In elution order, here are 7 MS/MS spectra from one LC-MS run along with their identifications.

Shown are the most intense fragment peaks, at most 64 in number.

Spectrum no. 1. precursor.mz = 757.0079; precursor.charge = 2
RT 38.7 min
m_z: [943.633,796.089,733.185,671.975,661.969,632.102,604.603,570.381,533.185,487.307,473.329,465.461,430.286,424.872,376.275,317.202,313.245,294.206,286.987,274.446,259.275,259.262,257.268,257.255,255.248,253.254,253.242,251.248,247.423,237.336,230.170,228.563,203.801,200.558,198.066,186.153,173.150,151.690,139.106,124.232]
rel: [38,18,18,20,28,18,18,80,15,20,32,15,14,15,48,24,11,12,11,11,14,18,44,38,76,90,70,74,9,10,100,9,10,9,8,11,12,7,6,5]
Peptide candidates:
  (+229.16)-SIGVK(+229.16)PPK(+229.16) (prob. 0.99)
Error: +0.3 ppm
Bonds covered: 6 of 7
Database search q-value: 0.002
Measured neutral mass: 1512.001 Da
Assigned peaks:
230.170: intact tag
317.202: b1
376.275: y1
430.286: b2
473.329: y2
487.307: b3
570.381: y3
943.633: b5

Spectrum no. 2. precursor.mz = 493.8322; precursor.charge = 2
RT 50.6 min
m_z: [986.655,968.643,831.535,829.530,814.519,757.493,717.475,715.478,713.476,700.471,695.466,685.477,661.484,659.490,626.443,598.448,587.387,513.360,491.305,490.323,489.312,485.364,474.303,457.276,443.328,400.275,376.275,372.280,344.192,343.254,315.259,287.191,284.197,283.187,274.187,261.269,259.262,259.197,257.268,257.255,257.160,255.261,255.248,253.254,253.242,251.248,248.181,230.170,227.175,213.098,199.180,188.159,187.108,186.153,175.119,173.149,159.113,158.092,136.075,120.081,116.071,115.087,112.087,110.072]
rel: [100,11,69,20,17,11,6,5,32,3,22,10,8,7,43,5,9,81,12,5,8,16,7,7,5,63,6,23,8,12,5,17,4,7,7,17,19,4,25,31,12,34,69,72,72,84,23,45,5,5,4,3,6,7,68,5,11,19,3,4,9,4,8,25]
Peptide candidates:
  (+229.16)-GLILSVR (prob. 0.99)
Error: +1.2 ppm
Bonds covered: 6 of 6
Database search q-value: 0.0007
Measured neutral mass: 985.650 Da
Assigned peaks:
112.087: imm(R-NH3)
158.092: y1-NH3
175.119: y1
230.170: intact tag
257.160: y2-NH3
259.197: a1
274.187: y2
287.191: b1
344.192: y3-NH3
372.280: a2
400.275: b2
457.276: y4-NH3
474.303: y4
485.364: a3
513.360: b3
587.387: y5
598.448: a4
626.443: b4
685.477: a5
695.466: b5-H2O
700.471: y6
713.476: b5
986.655: prec

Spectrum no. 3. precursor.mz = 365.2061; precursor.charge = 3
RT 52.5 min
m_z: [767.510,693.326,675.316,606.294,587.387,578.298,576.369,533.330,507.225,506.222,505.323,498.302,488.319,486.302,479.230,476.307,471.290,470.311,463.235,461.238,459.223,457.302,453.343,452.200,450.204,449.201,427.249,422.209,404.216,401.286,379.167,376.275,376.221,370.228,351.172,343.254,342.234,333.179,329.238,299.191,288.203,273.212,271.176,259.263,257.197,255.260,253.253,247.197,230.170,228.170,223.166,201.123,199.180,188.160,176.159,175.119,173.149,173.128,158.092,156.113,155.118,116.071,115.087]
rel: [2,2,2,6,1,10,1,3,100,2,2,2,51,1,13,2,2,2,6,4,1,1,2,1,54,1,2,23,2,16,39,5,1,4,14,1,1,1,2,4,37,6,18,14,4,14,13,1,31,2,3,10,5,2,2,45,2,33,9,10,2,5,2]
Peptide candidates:
  [+229.1629]-C[+45.9877]AGVSLIR (prob. 0.90)
Measured neutral mass: 1092.596 Da
Assigned peaks:
158.092: y1-NH3
173.128: SL-CO internal
175.119: y1
201.123: SL internal
230.170: intact tag
271.176: y2-NH3
288.203: y2
351.172: a1
379.167: b1
401.286: y3
422.209: a2
450.204: b2
470.311: y4-H2O
471.290: y4-NH3
479.230: a3
488.319: y4
507.225: b3
578.298: a4
587.387: y5
606.294: b4
675.316: b5-H2O
693.326: b5

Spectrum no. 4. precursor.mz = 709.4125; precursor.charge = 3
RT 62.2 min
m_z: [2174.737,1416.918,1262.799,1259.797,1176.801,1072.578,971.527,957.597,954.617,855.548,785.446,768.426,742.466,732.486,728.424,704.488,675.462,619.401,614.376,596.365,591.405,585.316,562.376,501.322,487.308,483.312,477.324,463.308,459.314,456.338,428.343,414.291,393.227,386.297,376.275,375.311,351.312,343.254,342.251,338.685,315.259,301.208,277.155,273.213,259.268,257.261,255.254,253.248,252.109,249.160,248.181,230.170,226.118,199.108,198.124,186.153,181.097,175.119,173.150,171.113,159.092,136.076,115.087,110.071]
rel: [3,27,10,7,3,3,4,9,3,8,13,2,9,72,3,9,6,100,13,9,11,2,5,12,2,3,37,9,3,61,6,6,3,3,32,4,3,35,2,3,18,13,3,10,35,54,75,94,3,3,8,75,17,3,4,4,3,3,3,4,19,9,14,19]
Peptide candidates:
  (+229.16)-IIYLPQPTWGNHTK(+229.16) (prob. 0.99)
Error: +3.1 ppm
Bonds covered: 12 of 13
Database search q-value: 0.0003
Taxon: Pisum sativum
Measured neutral mass: 2125.216 Da
Assigned peaks:
110.071: imm(H)
136.076: imm(Y)
159.092: imm(W)
171.113: PT-CO internal
181.097: PT-H2O internal
198.124: PQ-CO internal
199.108: PT internal
226.118: PQ internal
230.170: intact tag
249.160: IY-CO internal
252.109: NH internal
277.155: IY internal
315.259: a1
343.254: b1
376.275: y1
393.227: y5++
428.343: a2
456.338: b2
459.314: y2-H2O
477.324: y2
585.316: y8++
591.405: a3
614.376: y3
619.401: b3
704.488: a4
728.424: y4
732.486: b4
768.426: y5-NH3
785.446: y5
957.597: b6
971.527: y6
1072.578: y7
Likely co-fragmented peptide: (+229.16)-ALSLQLVSK(+229.16) [z=2] - b2 414.291, y2 463.308, b3 501.322, y3 562.376, y4 675.462, b5 742.466, b6 855.548, b7 954.617

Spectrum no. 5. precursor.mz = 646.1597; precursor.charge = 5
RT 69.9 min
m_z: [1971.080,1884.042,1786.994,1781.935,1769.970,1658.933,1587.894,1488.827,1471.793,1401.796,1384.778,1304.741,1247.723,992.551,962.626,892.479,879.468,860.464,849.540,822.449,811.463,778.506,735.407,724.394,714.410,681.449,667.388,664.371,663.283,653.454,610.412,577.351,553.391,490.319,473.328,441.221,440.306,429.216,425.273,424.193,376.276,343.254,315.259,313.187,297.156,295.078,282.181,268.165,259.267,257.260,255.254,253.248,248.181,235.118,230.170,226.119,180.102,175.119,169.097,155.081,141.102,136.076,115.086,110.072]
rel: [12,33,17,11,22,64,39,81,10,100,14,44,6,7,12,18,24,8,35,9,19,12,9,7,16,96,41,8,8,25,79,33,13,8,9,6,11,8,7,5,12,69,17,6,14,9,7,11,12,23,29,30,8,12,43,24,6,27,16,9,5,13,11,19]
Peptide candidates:
  (+229.16)-LPLGAPALM(+15.99)M(+15.99)SPQAVSPGLVRPDLLHER (prob. 0.99)
Error: +1.6 ppm
Bonds covered: 21 of 27
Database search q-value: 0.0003
Taxon: Pisum sativum
Measured neutral mass: 3225.762 Da
Assigned peaks:
110.072: imm(H)
141.102: AP-CO internal
155.081: PG internal
169.097: AP internal
175.119: y1
226.119: PQ internal
230.170: intact tag
268.165: PLG internal
282.181: PAL internal
295.078: M(+15.99)M(+15.99) internal
297.156: PQA internal
315.259: a1
343.254: b1
424.193: y3-NH3
429.216: PALM(+15.99) internal
440.306: b2
441.221: y3
553.391: b3
610.412: b4
653.454: a5
663.283: PALM(+15.99)M(+15.99)S internal
667.388: y5
681.449: b5
778.506: b6
849.540: b7
879.468: y7
962.626: b8
1247.723: y10
1304.741: y11
1384.778: y12-NH3
1401.796: y12
1471.793: y13-NH3
1488.827: y13
1587.894: y14
1658.933: y15
1769.970: y16-NH3
1786.994: y16
1884.042: y17
1971.080: y18

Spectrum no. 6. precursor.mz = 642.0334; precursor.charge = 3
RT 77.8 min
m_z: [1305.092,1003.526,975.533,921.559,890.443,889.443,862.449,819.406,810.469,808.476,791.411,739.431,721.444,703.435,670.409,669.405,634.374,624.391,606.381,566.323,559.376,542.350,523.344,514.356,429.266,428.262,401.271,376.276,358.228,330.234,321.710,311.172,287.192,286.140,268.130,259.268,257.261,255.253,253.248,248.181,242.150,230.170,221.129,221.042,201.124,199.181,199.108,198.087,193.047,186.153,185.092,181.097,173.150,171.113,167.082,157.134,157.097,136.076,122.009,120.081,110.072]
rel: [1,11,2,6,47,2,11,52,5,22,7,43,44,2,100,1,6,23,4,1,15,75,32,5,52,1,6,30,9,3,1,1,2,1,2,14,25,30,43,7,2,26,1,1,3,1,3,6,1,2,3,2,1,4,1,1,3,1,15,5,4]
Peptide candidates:
  [+229.1629]-GAALQC[+45.9877]AILSPTFK[+229.1629] (prob. 0.90)
Measured neutral mass: 1923.078 Da
Assigned peaks:
120.081: imm(F)
157.097: SP-CO internal
167.082: SP-H2O internal
171.113: PT-CO internal
181.097: PT-H2O internal
185.092: SP internal
193.047: C[+45.9877]A-CO internal
199.108: PT internal
201.124: LS internal
221.042: C[+45.9877]A internal
230.170: intact tag
242.150: LQ internal
268.130: SPT-H2O internal
286.140: SPT internal
287.192: b1
330.234: a2
358.228: b2
376.276: y1
401.271: a3
429.266: b3
514.356: a4
523.344: y2
542.350: b4
606.381: y3-H2O
624.391: y3
670.409: b5
703.435: y4-H2O
721.444: y4
791.411: a6
808.476: y5
819.406: b6
862.449: a7
890.443: b7
921.559: y6
975.533: a8
1003.526: b8

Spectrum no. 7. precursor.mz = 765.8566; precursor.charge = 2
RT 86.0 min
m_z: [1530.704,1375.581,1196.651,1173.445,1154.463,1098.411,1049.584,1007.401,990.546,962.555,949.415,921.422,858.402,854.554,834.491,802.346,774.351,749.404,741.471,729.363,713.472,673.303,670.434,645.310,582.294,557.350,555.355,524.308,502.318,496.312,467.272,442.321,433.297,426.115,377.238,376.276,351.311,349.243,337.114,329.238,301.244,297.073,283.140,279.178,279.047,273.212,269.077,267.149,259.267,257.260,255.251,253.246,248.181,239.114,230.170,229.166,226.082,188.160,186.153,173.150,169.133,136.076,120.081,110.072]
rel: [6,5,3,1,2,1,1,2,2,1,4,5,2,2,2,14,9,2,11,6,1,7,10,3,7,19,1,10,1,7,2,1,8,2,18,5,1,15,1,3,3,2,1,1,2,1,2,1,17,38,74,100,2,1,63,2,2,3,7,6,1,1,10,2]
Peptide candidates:
  [+229.1629]-FFC[+45.9877]EFC[+45.9877]GK[+229.1629] (prob. 0.90)
Measured neutral mass: 1529.699 Da
Assigned peaks:
120.081: imm(F)
230.170: intact tag
349.243: a1
376.276: y1
377.238: b1
426.115: FC[+45.9877]E internal
433.297: y2
496.312: a2
524.308: b2
582.294: y3
645.310: a3
673.303: b3
729.363: y4
774.351: a4
802.346: b4
858.402: y5
921.422: a5
949.415: b5
1007.401: y6
1098.411: b6
1154.463: y7
1530.704: prec

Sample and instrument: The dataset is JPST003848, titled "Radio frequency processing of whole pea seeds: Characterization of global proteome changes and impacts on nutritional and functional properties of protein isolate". Sampled organism(s): Lathyrus oleraceus subsp. oleraceus. The digestion used trypsin. Spectra were acquired on Q Exactive.